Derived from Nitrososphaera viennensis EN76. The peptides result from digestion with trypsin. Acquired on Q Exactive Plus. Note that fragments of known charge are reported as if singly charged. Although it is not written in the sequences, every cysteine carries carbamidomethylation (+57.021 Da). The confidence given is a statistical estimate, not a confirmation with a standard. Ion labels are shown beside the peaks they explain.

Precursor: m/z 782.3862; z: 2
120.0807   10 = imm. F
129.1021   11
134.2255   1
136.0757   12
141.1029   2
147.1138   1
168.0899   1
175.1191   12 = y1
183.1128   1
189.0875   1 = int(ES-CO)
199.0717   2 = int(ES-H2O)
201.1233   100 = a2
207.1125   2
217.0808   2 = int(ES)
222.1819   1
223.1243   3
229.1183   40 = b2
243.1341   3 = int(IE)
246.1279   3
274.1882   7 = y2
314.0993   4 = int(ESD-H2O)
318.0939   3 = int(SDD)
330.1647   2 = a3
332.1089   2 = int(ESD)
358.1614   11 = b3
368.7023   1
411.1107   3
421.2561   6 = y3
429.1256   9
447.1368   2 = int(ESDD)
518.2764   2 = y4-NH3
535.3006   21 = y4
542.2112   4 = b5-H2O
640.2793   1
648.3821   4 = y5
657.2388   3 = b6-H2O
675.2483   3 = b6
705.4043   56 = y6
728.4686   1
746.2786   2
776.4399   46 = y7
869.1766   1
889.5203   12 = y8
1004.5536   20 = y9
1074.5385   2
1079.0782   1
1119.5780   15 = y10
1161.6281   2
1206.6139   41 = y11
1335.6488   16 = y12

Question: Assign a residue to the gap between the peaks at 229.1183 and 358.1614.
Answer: A residue mass of 129.0426, that of glutamate (E), matches the observed gap of 129.0431.

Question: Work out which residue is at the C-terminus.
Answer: Arginine, i.e. R.

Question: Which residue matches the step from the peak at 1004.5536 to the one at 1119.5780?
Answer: Observed 115.0244, residue mass 115.0269, matched to aspartate (D).

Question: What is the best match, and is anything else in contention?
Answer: DIESDDLAGINFVR
P(correct): 0.99

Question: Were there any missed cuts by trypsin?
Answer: No missed cleavages.